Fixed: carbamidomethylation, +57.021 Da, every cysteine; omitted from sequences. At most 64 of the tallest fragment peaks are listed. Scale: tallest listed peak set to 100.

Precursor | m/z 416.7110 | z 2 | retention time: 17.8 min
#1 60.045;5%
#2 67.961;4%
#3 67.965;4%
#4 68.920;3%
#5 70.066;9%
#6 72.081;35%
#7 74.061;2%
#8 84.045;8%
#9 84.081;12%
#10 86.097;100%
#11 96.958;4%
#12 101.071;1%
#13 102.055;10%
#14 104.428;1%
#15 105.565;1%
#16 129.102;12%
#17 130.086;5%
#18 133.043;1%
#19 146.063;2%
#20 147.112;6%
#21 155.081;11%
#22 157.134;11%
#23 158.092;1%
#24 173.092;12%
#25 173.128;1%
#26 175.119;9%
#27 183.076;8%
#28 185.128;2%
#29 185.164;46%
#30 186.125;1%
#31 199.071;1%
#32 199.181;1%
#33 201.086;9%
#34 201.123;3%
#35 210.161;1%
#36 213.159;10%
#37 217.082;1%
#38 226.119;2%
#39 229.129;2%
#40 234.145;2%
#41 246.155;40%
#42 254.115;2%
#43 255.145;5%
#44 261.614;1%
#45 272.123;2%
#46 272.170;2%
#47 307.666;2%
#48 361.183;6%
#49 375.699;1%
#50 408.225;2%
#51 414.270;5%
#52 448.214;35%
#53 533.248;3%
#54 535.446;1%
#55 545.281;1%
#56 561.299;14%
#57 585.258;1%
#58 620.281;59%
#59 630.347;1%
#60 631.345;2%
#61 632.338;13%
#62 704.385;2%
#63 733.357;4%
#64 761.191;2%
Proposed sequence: EAALSDAR (0.99)
Formula: C33H57N11O14 | Precursor mass error: -1.4 ppm | Bonds covered: 6 of 7 | Cleavage: one end was not made by the enzyme | Order not shown by the fragments: E1-A2
Peak labels: S immonium 60.045 | E-H2O immonium 84.045 | L/I immonium 86.097 | a1 102.055 | internal AL-CO 157.134 | y1-NH3 158.092 | a2 173.092 | internal LS-CO 173.128 | y1 175.119 | b2-H2O 183.076 | internal AL 185.128 | b2 201.086 | internal LS 201.123 | y2-NH3 229.129 | y2 246.155 | b3-H2O 254.115 | b3 272.123 | y6-H2O(2+) 307.666 | y3 361.183 | y4 448.214 | y5 561.299 | y6 632.338

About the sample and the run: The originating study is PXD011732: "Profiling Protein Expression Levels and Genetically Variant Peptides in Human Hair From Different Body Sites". This sample is of Homo sapiens origin. The digesting enzyme was trypsin. Recorded with HCD fragmentation (instrument: Q Exactive).